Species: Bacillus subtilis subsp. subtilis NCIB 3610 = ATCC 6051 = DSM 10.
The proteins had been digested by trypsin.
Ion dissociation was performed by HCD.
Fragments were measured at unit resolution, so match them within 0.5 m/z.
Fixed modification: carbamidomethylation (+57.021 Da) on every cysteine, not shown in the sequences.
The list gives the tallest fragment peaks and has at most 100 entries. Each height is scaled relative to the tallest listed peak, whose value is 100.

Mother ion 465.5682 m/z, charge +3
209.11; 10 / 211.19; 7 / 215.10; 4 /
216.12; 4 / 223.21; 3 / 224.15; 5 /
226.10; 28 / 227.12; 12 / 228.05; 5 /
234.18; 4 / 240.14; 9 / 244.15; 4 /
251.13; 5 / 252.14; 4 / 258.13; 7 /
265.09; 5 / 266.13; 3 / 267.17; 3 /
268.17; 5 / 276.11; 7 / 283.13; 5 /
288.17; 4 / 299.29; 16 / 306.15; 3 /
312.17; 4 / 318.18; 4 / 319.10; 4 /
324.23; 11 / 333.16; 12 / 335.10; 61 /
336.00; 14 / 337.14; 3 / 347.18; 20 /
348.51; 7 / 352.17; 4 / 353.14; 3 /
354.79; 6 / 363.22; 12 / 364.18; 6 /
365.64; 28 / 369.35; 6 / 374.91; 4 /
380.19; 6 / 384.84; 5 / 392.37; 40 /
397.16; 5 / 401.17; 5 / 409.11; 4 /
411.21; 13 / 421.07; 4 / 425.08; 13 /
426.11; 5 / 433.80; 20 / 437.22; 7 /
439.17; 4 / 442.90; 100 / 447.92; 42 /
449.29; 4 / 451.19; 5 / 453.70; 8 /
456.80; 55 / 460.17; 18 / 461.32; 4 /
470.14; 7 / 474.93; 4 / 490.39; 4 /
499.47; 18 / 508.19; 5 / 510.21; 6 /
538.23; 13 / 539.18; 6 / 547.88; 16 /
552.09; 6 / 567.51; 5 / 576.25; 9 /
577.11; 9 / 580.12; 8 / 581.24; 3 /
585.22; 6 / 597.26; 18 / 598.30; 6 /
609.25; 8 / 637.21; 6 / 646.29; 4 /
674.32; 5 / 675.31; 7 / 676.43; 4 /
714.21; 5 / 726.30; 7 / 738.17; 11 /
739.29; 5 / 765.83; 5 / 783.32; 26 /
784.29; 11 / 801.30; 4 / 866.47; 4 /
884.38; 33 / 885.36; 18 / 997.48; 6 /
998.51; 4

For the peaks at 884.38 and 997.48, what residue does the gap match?
The separation is 113.10, consistent with leucine or isoleucine (L/I) at residue mass 113.08.

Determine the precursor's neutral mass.
Applying (m/z − 1.00728) × 3 yields 1393.683 Da.

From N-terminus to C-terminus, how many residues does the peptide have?
Length: 13 residues.

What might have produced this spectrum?
ENGPITGEHIAEK (0.99)

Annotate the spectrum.
226.10 [b2-H2O+], 258.13 [y2-H2O+], 276.11 [y2+], 299.29 [y5++], 333.16 [y9+++], 335.10 [b7++], 347.18 [y3+], 365.64 [y10+++], 392.37 [y7++], 433.80 [y8-H2O++], 442.90 [y8++], 460.17 [y4+], 461.32 [y4+ 13C], 499.47 [y9++], 547.88 [y10++], 576.25 [y11++], 597.26 [y5+], 598.30 [y5+ 13C], 726.30 [y6+], 783.32 [y7+], 784.29 [y7+ 13C], 884.38 [y8+], 885.36 [y8+ 13C], 997.48 [y9+], 998.51 [y9+ 13C]

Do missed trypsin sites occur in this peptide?
No site was missed.

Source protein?
Transcriptional repressor CcpN (ccpN, O34994), residues 19 to 31.